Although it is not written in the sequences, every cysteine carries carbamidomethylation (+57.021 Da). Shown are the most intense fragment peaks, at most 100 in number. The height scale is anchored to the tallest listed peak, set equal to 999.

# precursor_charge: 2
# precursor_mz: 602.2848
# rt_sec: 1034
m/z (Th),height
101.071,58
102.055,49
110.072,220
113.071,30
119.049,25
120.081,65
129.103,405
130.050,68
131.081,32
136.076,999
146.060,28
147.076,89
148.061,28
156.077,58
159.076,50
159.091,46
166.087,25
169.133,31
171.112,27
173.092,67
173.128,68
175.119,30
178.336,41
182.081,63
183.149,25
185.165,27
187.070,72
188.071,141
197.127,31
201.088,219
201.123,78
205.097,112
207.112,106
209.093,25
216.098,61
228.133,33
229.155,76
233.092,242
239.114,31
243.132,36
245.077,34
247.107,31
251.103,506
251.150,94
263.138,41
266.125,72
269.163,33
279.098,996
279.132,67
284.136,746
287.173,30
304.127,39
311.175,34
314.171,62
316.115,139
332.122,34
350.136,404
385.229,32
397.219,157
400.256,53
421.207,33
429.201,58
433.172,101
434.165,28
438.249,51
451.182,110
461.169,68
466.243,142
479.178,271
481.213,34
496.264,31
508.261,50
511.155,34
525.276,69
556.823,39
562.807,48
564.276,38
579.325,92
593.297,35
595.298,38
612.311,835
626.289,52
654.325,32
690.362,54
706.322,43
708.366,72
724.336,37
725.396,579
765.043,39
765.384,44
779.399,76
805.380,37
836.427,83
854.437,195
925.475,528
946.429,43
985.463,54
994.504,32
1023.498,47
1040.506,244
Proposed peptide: YDAEISQIHQ
ID confidence: very high
Could also be: -
Theoretical neutral mass: 1202.5568 Da; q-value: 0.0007; Species: Homo sapiens; Specificity: one end was not made by the enzyme
Fragment assignments: 101.071: Q immonium | 102.055: E immonium | 110.072: H immonium | 130.050: y1-NH3 | 136.076: Y immonium | 147.076: y1 | 159.076: internal-DA-CO | 173.092: internal-AE-CO | 173.128: internal-IS-CO | 187.070: internal-DA | 201.088: internal-AE | 201.123: internal-IS | 216.098: internal-SQ | 243.132: internal-EI | 251.103: a2 | 251.150: internal-IH | 266.125: y2-H2O | 279.098: b2 | 284.136: y2 | 314.171: internal-AEI | 316.115: internal-DAE | 332.122: b3-H2O | 350.136: b3 | 397.219: y3 | 429.201: internal-DAEI | 451.182: a4 | 461.169: b4-H2O | 466.243: internal-SQIH | 479.178: b4 | 525.276: y4 | 612.311: y5 | 708.366: y6-NH3 | 725.396: y6 | 836.427: y7-H2O | 854.437: y7 | 925.475: y8 | 1040.506: y9

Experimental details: Sample from Homo sapiens. Recorded for this sample: material: sperm; extract: acid-extracted protamines, gel bands of protamine 1 and 2. Proteolysis: chymotrypsin. Instrument for these spectra: Orbitrap Fusion Lumos.